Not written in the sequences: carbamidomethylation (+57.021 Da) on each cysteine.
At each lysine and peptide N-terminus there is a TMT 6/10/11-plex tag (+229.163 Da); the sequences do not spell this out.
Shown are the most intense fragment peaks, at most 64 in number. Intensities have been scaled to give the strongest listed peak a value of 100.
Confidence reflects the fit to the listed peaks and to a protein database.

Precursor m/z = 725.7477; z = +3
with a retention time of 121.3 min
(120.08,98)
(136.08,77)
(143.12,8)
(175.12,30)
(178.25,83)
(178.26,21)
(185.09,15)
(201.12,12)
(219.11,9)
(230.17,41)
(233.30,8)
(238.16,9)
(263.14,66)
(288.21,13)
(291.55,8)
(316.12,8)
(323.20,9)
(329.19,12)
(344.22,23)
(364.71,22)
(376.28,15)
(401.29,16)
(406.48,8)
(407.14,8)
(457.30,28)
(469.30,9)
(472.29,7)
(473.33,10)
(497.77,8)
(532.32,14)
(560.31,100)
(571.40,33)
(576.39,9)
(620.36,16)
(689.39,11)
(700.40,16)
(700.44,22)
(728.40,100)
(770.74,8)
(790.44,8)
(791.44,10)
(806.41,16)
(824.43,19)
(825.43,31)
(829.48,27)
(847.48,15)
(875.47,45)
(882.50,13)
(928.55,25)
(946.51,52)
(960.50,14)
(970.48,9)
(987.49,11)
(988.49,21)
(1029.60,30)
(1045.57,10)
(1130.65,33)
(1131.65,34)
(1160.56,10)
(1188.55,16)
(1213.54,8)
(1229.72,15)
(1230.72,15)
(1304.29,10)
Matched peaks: 728.40 -> b5, 560.31 -> b3, 120.08 -> imm(F), 946.51 -> b7, 875.47 -> b6, 230.17 -> intact tag, 1131.65 -> y10+i, 571.40 -> y5, 1130.65 -> y10, 1029.60 -> y9, 175.12 -> y1, 829.48 -> y7, 928.55 -> y8, 700.44 -> y6, 401.29 -> y3, 700.40 -> a5, 1230.72 -> y11+i, 847.48 -> a6, 1229.72 -> y11, 532.32 -> a3, 288.21 -> y2, 201.12 -> internal VT, 1045.57 -> b8, 219.11 -> internal AF, 316.12 -> internal EEG
Peptide: LGCPAFAVTTVEEGLILR [0.99]
PTMs: only the fixed ones
Elemental formula: C95[13C]4H164N23[15N]O28S
Intensity explained: 54%
Bond coverage: 13 of 17
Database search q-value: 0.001
From protein: Alanine racemase (Dhaf_4842, B8FZ85)
Location: 53-70
Species: Desulfitobacterium hafniense

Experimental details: The origin of the sample is Desulfitobacterium hafniense DCB-2. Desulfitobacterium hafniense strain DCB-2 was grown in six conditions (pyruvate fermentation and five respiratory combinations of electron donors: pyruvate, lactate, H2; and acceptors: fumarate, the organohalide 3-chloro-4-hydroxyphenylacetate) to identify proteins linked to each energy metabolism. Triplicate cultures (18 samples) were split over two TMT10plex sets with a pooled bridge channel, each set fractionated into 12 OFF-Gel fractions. The sample: strain: DCB-2; material: cells; extract: OFF-Gel peptide fraction; fraction: 02. The proteins had been digested by trypsin. Recorded with HCD fragmentation (instrument: Orbitrap Fusion Lumos).